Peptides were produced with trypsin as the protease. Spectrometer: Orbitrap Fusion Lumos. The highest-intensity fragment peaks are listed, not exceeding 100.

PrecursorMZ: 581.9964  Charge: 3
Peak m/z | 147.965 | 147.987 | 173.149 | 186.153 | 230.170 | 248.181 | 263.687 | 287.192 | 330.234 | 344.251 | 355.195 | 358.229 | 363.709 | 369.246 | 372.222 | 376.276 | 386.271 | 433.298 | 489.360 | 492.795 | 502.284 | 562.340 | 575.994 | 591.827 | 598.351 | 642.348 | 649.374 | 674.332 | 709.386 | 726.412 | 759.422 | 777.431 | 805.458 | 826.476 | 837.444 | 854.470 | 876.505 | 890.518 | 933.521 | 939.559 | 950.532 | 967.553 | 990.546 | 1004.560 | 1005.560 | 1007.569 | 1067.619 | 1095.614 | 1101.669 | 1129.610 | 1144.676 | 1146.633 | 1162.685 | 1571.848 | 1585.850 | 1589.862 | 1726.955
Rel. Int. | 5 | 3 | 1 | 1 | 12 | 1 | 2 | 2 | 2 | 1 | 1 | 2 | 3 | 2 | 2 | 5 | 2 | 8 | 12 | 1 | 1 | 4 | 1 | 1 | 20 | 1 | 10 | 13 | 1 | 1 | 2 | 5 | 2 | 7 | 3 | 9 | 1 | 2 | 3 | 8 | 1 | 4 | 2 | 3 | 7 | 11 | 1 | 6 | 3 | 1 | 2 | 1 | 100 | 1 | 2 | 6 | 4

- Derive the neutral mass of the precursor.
  Computed: 1742.967 Da. Method: (m/z − 1.00728) × 3.

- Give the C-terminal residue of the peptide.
  Lysine, K.

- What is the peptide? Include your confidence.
  [TMT6plex]-RPDQQLQSEGK[TMT6plex]
ID confidence: 99%
Other candidates: n/a

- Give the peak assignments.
  376.276 [y1]; 433.298 [y2]; 562.340 [y3]; 649.374 [y4]; 777.431 [y5]; 890.518 [y6]; 1146.633 [y8]; 386.271 [b1]; 598.351 [b3]; 726.412 [b4]; 363.709 [b4^2]; 854.470 [b5]; 967.553 [b6]; 1095.614 [b7]; 591.827 [b8^2]; 759.422 [y5-18]; 1129.610 [y8-17]; 709.386 [b4-17]; 355.195 [b4-17^2]; 837.444 [b5-17]; 950.532 [b6-17]; 826.476 [a5]; 939.559 [a6]; 1067.619 [a7]; 575.994 [precursor-18^3]; 230.170 [whole tag]

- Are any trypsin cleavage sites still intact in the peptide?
  Missed cleavages: none.